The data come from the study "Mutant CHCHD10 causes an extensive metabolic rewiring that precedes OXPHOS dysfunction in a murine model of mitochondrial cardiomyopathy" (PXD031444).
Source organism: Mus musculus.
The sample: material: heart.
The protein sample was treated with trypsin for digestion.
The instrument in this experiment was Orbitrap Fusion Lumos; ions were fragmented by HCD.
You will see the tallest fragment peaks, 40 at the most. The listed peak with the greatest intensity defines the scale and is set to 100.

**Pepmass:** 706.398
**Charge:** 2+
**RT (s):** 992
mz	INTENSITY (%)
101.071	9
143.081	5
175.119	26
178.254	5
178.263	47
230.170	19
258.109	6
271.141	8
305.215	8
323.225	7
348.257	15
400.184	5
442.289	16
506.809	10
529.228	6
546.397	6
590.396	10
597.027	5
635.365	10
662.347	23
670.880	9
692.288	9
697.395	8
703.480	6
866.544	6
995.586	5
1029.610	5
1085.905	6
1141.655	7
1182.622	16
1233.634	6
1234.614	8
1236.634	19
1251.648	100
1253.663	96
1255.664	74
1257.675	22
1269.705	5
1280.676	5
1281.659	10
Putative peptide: AAQEEYIK[TMTpro]R
Posterior probability: 0.99
Modified residues: a TMTpro tag on K8; Elemental formula: C56[13C]7H103N15[15N]2O19; Calculated monoisotopic mass: 1410.7792 Da; Share of listed intensity explained: 25%; Cleavages seen: 7 of 8; Precursor neutral mass: 1410.781 Da; Order taken from the database: I7-K8
Marked peaks:
imm. Q 101.071
b2 143.081
y1 175.119
b3 271.141
cleaved tag 305.215
b4 400.184
y4^2 442.289
y5^2 506.809
b5 529.228
y2-17 590.396
y7^2 635.365
y8^2 670.880
b6 692.288
precursor-18^2 697.395
y3-17 703.480
y4-17 866.544
y5-17 995.586
y6 1141.655
y7 1269.705